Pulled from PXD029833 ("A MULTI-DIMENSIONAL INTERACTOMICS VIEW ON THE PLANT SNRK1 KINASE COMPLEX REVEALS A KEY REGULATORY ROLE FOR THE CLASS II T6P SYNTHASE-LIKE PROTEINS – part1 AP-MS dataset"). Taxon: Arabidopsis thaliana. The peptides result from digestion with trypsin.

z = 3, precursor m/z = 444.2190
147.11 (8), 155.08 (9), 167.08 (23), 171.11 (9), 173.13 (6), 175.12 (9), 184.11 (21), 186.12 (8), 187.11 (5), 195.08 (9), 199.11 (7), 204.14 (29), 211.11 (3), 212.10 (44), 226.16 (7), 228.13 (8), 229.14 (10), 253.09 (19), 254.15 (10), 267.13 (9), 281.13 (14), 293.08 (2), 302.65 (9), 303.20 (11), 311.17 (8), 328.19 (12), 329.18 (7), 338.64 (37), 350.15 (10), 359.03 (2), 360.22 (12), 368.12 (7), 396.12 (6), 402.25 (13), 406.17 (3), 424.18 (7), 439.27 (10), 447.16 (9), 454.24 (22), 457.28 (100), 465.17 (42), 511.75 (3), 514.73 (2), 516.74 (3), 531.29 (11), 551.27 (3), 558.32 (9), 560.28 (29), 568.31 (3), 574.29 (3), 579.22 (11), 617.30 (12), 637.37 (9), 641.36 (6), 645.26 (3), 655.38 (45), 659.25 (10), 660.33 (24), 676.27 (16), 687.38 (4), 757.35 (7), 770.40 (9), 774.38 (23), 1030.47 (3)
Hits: {"PNPDHDPTPGVGK": 0.99}
Mods: none; Intensity explained: 72%; Cleavages seen: 12 of 12; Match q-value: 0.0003; Precursor neutral mass: 1329.635 Da
Ion assignments:
147.11 8 y(1)
155.08 9 int PG
167.08 23 ?
171.11 9 int PT-CO
173.13 6 ?
175.12 9 ?
184.11 21 a(2)
186.12 8 y(2)-H2O
187.11 5 y(2)-NH3
195.08 9 b(2)-NH3
199.11 7 int PT
204.14 29 y(2)
211.11 3 ?
212.10 44 b(2)
226.16 7 ?
228.13 8 ?
229.14 10 y(5) 2+
253.09 19 int DH
254.15 10 int PGV
267.13 9 ?
281.13 14 b(5) 2+
293.08 2 ?
302.65 9 ?
303.20 11 ?
311.17 8 int PGVG
328.19 12 y(7) 2+
329.18 7 ?
338.64 37 b(6) 2+
350.15 10 int PDH
359.03 2 ?
360.22 12 y(4)
368.12 7 int DHD
396.12 6 ?
402.25 13 ?
406.17 3 b(4)-H2O
424.18 7 b(4)
439.27 10 ?
447.16 9 ?
454.24 22 y(9) 2+
457.28 100 y(5)
465.17 42 int PDHD
511.75 3 y(10) 2+
514.73 2 b(10) 2+
516.74 3 ?
531.29 11 ?
551.27 3 y(11)-H2O 2+
558.32 9 y(6)
560.28 29 y(11) 2+
568.31 3 ?
574.29 3 ?
579.22 11 ?
617.30 12 y(12) 2+
637.37 9 y(7)-H2O
641.36 6 ?
645.26 3 ?
655.38 45 y(7)
659.25 10 b(6)-NH3
660.33 24 ?
676.27 16 b(6)
687.38 4 ?
757.35 7 ?
770.40 9 y(8)
774.38 23 ?
1030.47 3 ?